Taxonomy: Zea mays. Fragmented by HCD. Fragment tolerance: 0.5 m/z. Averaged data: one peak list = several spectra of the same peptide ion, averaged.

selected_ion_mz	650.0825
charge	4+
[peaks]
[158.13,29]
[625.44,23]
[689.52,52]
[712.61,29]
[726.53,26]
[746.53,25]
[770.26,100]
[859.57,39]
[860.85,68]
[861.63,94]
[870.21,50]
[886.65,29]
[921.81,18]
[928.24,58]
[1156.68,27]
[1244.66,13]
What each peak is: 859.57 y7; 1156.68 y10; 770.26 b13²⁺; 870.21 b15²⁺; 158.13 y1-NH3; 712.61 b12-H2O²⁺; 860.85 b15-H2O²⁺
Candidate peptides:
1. RPLSLWPGM[Oxidation]YHSPVTNALWEAR, tentative, 55%
2. RPLSLW[Oxidation]PGMYHSPVTNALWEAR, speculative, 5%
Too few site-determining ions to place the modification firmly.